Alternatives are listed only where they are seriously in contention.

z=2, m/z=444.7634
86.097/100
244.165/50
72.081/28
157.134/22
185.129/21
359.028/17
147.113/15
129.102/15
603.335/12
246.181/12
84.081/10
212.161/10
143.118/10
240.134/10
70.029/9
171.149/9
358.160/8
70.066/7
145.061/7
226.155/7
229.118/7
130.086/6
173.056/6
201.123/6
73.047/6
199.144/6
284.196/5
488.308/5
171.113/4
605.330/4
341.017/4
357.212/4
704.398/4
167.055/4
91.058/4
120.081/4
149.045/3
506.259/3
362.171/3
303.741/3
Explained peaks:
70.07: imm P
72.08: imm V
84.08: imm K-NH3
86.10: imm L/I
120.08: imm F
129.10: y1-H2O
130.09: y1-NH3
143.12: internal-AV-CO
147.11: y1
157.13: a2
171.11: internal-AV
171.15: internal-VV-CO
185.13: b2
199.14: internal-VV
226.16: y2-H2O
244.17: y2
284.20: b3
362.17: internal-VFD
506.26: y4
605.33: y5
704.40: y6
Peptide call: LAVVFDPK (almost certain)
Mods: none
Formula: C43H69N9O11
Mass error: +0.7 ppm
Share of listed intensity explained: 71%
Bond coverage: 5 of 7
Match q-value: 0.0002
Measured neutral mass: 887.512 Da

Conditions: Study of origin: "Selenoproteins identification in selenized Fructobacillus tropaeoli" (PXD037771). Organism(s): Fructobacillus tropaeoli. Experimental condition: strain: CRL 2034; material: cell-free extract; medium: MRSf; time: 24 h growth; extract: size-exclusion chromatography selenium peak fraction, trypsin digest. The proteins had been digested by trypsin. Fragment spectra were generated by HCD and measured on Q Exactive HF.